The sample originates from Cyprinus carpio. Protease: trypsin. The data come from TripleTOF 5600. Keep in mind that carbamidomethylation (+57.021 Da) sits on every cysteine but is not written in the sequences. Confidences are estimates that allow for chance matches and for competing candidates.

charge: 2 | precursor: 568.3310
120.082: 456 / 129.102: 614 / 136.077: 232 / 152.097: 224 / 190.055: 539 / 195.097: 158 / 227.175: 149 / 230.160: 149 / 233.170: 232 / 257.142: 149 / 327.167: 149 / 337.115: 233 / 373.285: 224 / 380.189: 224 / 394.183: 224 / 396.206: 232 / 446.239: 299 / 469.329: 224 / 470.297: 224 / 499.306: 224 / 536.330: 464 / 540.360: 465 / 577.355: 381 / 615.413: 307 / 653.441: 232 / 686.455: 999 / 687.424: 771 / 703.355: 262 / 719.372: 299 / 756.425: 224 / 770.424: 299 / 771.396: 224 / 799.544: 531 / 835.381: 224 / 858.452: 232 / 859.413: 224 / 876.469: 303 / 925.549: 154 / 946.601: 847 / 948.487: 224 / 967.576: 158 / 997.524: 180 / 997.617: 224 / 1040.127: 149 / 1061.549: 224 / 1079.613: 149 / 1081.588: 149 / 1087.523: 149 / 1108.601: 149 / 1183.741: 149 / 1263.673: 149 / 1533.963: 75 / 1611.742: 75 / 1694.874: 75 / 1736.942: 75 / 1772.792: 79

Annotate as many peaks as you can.
120.082,imm F
129.102,y1-18
190.055,b1
373.285,y3
446.239,internal-FLAN
615.413,y5
686.455,y6
799.544,y7
858.452,b7-18
876.469,b7
925.549,b8-64
946.601,y8

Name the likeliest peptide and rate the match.
(+42.01)-M(+15.99)FLANKLIK (99%)

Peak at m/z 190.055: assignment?
m/z 190.055, ion b1, the first residue (M), charge 1+.

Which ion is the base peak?
m/z 686.455 = y6; the last 6 residues (ANKLIK), charge 1+.

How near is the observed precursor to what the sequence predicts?
Error in ppm: +0.3 (calculated m/z 568.3308).

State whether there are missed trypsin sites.
1 missed, following K6.